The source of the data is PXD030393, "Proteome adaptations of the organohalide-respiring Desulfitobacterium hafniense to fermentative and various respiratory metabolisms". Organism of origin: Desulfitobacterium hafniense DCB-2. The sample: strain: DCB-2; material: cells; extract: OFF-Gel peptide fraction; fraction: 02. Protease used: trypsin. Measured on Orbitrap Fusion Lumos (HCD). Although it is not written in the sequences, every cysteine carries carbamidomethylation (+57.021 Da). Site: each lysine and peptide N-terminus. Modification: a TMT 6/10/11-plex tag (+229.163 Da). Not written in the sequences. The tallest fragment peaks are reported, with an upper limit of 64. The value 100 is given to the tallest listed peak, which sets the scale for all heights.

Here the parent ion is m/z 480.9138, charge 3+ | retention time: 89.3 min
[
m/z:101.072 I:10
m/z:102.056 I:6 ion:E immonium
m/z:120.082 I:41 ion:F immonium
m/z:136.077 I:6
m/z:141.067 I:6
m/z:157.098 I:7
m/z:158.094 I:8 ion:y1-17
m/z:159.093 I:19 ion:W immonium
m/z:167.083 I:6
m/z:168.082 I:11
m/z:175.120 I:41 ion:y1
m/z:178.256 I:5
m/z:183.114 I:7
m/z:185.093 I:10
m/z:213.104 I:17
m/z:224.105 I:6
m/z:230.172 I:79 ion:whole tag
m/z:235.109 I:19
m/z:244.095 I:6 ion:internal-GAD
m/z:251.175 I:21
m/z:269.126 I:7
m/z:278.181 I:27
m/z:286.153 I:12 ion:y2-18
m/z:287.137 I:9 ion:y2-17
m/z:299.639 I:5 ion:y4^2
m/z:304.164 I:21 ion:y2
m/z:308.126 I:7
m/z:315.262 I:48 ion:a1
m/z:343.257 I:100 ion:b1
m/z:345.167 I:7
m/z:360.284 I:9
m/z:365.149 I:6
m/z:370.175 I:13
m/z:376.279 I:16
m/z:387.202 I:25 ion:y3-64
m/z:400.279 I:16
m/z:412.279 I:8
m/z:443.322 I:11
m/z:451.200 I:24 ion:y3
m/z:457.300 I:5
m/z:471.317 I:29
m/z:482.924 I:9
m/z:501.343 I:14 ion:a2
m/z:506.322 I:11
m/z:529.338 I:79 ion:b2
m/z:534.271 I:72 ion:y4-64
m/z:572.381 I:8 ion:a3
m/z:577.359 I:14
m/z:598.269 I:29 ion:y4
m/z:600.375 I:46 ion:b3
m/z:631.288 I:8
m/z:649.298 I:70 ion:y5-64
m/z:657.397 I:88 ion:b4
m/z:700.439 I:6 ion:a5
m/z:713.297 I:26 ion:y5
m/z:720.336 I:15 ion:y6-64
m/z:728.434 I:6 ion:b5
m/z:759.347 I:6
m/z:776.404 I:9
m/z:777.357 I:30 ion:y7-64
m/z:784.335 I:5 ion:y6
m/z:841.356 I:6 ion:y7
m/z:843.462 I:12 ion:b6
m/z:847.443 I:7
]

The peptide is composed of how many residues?
Residue count: 10.

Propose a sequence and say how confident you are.
IWAGADFM(ox)ER - 0.99

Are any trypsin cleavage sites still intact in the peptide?
None present.

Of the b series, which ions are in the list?
b1, b2, b3, b4, b5 and b6.